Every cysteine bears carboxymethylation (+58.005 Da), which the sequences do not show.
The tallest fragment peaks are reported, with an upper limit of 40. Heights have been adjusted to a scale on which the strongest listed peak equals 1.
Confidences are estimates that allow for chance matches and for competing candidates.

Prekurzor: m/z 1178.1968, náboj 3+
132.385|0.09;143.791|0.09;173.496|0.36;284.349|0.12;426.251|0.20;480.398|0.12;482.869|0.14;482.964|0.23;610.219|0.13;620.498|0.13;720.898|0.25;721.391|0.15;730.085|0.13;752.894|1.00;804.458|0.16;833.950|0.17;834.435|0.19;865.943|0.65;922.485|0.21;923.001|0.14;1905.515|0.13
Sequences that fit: {"VDSDDQWGEYSCVFLPEPM[+15.9949]GTANIQLHGPPR": 0.60}
Measured neutral mass: 3531.569 Da
Fragment annotation:
y4	426.251
y14-64(2+)	720.898
y14(2+)	752.894
y7	804.458
y16(2+)	865.943
y17(2+)	922.485

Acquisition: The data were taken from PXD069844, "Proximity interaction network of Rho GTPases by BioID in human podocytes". Sampled organism(s): Homo sapiens. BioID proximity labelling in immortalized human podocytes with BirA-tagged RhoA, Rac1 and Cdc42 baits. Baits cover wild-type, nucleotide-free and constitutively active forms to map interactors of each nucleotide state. The sample: material: immortalized podocytes, streptavidin pulldown; treatment: BioID bait Rac1; genotype: wild type. Protease: trypsin. The spectra were recorded on Orbitrap Fusion.